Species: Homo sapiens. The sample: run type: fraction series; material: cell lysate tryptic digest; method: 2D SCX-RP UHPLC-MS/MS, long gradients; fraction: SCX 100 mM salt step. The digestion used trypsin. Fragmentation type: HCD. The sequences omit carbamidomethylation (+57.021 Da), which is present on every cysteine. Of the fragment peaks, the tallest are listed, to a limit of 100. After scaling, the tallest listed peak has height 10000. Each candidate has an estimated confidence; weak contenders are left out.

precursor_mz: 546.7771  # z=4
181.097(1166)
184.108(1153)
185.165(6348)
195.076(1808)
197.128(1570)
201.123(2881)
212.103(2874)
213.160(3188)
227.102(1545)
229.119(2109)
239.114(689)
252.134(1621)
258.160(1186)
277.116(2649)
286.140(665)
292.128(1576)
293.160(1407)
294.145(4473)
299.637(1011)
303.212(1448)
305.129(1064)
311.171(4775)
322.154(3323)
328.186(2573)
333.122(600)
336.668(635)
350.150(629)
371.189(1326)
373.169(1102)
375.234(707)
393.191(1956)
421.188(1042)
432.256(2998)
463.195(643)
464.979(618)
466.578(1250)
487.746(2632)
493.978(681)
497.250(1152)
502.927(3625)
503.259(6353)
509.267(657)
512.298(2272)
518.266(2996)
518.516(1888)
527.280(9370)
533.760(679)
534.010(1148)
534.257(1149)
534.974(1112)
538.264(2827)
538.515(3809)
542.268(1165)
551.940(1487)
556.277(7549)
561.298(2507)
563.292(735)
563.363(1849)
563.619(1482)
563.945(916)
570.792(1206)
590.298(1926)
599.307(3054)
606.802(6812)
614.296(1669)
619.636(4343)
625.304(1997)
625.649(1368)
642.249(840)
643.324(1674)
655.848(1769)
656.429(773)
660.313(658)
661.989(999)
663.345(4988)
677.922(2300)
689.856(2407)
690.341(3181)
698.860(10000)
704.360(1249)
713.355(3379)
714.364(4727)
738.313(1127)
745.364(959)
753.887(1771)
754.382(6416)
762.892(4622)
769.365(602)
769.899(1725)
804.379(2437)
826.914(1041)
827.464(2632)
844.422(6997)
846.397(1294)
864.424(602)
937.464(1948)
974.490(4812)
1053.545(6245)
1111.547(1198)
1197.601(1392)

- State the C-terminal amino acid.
  K, that is, lysine.

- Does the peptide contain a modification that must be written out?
  Yes; deamidation on Q16.

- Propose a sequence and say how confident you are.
  - NPVWYQALTHGLNEEQ(deam)RK (prob. 99%)

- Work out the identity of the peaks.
  y12^2+ 698.86
y9^2+ 556.28
y14^2+ 844.42
y10^2+ 606.80
y13-NH3^2+ 754.38
y11^2+ 663.35
y8 974.49
b3 311.17
y13^2+ 762.89
b3-NH3 294.15
internal WY-CO 322.15
y5 690.34
y3 432.26
y17^4+ 518.27
b2 212.10
y8^2+ 487.75
y4 561.30
y6 804.38
y12-H2O^2+ 689.86
y15^3+ 625.30
y15^2+ 937.46
y17^4+ M+1 518.52
b2-NH3 195.08
y13-H2O^2+ 753.89
internal YQ 292.13
internal PV 197.13
y2 303.21
b3-H2O 293.16
y9^3+ 371.19
y9 1111.55
parent-H2O^4+ 542.27
a2 184.11
b4 497.25
internal PVWYQA 745.36
internal TH 239.11
b5 660.31
y5-H2O^2+ 336.67
internal WY 350.15